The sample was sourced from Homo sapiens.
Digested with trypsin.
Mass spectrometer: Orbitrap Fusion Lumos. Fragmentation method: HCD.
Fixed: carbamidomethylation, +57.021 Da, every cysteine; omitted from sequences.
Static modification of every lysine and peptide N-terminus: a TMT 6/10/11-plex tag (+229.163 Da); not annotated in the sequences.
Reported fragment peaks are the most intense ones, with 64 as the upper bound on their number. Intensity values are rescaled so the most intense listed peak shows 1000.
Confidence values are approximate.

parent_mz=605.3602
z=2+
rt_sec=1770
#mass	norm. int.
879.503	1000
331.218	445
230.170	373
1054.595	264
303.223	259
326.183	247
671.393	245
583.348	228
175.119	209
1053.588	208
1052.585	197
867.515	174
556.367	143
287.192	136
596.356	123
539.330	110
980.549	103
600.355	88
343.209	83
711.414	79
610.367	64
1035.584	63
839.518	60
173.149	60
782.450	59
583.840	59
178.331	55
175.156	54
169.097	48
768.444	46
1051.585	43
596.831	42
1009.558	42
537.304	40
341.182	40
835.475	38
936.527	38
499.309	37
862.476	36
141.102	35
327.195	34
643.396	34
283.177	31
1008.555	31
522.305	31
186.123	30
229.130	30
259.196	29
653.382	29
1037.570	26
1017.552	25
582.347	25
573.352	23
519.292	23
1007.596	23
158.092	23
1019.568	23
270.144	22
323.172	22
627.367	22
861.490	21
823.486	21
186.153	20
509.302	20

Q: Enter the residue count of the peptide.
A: 10 residues in total.

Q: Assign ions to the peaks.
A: 175.12 [y1] | 343.21 [y3] | 539.33 [y5] | 610.37 [y6] | 711.41 [y7] | 782.45 [y8] | 879.50 [y9] | 331.22 [b1] | 499.31 [b3] | 600.36 [b4] | 671.39 [b5] | 768.44 [b6] | 867.52 [b7] | 158.09 [y1-NH3] | 229.13 [y2-NH3] | 326.18 [y3-NH3] | 522.31 [y5-NH3] | 861.49 [y9-H2O] | 862.48 [y9-NH3] | 582.35 [b4-H2O] | 653.38 [b5-H2O] | 303.22 [a1] | 643.40 [a5] | 839.52 [a7] | 596.36 [p-H2O 2+] | 141.10 [int. PA-CO] | 169.10 [int. PA] | 270.14 [int. PAT] | 341.18 [int. PATA] | 537.30 [int. PATAPV] | 230.17 [whole tag]

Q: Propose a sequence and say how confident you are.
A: TPATAPVPAR [secure, 99%]